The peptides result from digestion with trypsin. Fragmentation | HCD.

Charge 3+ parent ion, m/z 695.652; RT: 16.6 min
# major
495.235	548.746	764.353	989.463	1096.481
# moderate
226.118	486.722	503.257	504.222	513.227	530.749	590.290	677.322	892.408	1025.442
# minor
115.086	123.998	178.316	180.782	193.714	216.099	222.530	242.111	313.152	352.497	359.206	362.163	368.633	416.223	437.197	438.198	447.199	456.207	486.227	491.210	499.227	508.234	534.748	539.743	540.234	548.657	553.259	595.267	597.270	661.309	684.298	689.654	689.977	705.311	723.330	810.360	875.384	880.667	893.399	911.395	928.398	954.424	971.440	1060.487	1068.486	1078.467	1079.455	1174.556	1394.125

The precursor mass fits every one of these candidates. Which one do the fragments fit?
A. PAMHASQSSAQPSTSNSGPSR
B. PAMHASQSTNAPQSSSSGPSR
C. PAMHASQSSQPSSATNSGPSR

B, PAMHASQSTNAPQSSSSGPSR.

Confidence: 99%
Annotated peaks: 989.463: y10; 495.235: y10++; 1096.481: b11; 764.353: y8; 548.746: b11++; 513.227: b10++; 677.322: y7; 504.222: b10-H2O++; 892.408: y9; 1025.442: b10; 590.290: y6; 226.118: PQ internal; 530.749: y11++; 503.257: y5; 486.722: y10-NH3++; 447.199: b9-H2O++; 893.399: y18++; 875.384: y9-NH3; 1060.487: y11; 416.223: y4; 911.395: b9; 486.227: y5-NH3; 723.330: b7; 1079.455: b11-NH3; 1174.556: y12; 508.234: b5; 539.743: b11-H2O++; 540.234: b11-NH3++; 661.309: b13++; 1078.467: b11-H2O; 438.198: y9-NH3++; 971.440: y10-H2O; 810.360: b8; 595.267: b6; 456.207: b9++; 597.270: b12++; 1068.486: a11; 689.977: precursor-NH3+++; 313.152: PQS internal; 359.206: y3; 437.197: b4; 705.311: b7-H2O; 689.654: precursor-H2O+++; 216.099: SQ internal; 362.163: b7++; 242.111: SGP internal